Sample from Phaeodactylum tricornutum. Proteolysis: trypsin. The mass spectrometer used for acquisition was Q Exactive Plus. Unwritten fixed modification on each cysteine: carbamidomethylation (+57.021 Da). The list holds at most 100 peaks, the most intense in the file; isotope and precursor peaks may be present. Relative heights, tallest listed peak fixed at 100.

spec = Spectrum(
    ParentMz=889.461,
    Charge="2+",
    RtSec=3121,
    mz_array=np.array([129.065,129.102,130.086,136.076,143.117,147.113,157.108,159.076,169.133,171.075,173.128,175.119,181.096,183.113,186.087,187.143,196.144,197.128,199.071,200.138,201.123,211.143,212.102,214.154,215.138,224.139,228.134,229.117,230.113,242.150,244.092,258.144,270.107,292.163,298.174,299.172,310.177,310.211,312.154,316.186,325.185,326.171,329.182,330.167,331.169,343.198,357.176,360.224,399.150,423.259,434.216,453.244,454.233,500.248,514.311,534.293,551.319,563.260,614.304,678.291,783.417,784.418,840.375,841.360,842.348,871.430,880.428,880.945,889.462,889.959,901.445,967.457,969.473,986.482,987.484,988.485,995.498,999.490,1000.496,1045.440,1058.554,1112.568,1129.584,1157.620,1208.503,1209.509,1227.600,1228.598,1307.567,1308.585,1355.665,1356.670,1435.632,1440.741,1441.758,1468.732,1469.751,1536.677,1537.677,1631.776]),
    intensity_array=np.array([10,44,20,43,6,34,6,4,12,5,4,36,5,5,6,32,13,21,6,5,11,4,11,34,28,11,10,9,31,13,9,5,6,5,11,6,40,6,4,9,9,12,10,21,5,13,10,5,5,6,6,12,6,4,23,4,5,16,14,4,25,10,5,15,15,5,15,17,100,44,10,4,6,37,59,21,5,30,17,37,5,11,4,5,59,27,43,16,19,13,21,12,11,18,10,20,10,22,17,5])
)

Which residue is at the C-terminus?
Residue: lysine (K).

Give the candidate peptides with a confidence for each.
RPLFPGDSEIDQLYK, almost certain

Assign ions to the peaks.
y(1)-H2O	129.102
y(1)-NH3	130.086
imm(Y)	136.076
y(1)	147.113
int. PGD	270.107
y(2)-H2O	292.163
y(2)	310.177
int. SEI-H2O	312.154
int. SEI	330.167
int. SEI 13C	331.169
int. IDQ	357.176
y(3)	423.259
b(9)++	500.248
b(4)	514.311
y(4)-NH3	534.293
y(4)	551.319
b(11)++	614.304
b(7)	783.417
b(7) 13C	784.418
prec-NH3++	880.945
prec++	889.462
prec++ 13C	889.959
y(8)	995.498
b(9)	999.490
b(9) 13C	1000.496
b(10)	1112.568
b(11)	1227.600
b(11) 13C	1228.598
b(12)	1355.665
b(12) 13C	1356.670
a(13)	1440.741
b(13)	1468.732
b(14)	1631.776
Likely interfering peptide: QITQVYGFYDECVR (2+), giving y(1) 175.119, b(2) 242.150, b(3) 343.198, y(3) 434.216, y(4) 563.260, y(5) 678.291, y(8) 1045.440, y(9) 1208.503, y(10) 1307.567, y(11) 1435.632, y(12) 1536.677